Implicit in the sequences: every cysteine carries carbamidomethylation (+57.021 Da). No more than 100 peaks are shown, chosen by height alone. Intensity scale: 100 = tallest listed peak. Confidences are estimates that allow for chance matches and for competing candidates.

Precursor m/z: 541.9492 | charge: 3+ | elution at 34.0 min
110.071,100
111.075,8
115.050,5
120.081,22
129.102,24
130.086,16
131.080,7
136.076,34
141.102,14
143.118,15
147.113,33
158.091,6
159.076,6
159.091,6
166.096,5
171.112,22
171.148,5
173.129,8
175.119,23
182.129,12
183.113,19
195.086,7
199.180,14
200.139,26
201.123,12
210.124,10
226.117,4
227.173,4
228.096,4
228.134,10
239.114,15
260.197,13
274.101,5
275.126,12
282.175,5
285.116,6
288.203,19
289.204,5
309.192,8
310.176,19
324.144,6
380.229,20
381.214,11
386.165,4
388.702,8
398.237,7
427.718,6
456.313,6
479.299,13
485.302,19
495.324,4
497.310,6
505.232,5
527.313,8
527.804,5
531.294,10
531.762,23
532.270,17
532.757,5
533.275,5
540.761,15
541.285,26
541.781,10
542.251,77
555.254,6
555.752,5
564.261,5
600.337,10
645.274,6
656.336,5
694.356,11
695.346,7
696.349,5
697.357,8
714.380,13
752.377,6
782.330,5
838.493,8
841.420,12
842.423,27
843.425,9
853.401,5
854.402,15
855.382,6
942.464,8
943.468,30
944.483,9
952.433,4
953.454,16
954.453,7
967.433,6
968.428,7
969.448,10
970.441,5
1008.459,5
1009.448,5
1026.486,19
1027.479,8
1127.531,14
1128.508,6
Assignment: QVVAVTGDGT(-h2o)NDGPALK
Certainty: fair
Other contenders: QVVAVTGD(-h2o)GTNDGPALK, speculative
Fragment matches, assuming the first:
ion	m/z
y1	147.113
a2	200.139
y1-H2O	129.102
b4-H2O	380.229
y11	1026.486
b3-NH3	310.176
y5	485.302
y1-NH3	130.086
y12	1127.531
y2	260.197
y7	714.380
b5-H2O	479.299
b4-NH3	381.214
b2-H2O	210.124
b2	228.134
y10	969.448
y6	600.337
b3-H2O	309.192
y7-NH3	697.357
b4	398.237
y12-H2O^2	555.254
y9^2	427.718
b5	497.310
y12^2	564.261
y11-NH3^2	505.232
y11-NH3	1009.448
TGD internal	274.101
y12-H2O^2 M+1	555.752
y11-H2O	1008.459
y10-NH3	952.433
GPA internal	226.117

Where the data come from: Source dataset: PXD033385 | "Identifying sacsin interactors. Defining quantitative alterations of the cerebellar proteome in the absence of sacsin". Organisms in this study: Homo sapiens and Mus musculus. Conditions of this sample: strain: C57BL/6; material: cerebellum; genotype: Sacs knockout; extract: whole tissue lysate (8 M urea); method: Orbitrap Exploris 480. enzyme=trypsin. Precursors were fragmented using HCD.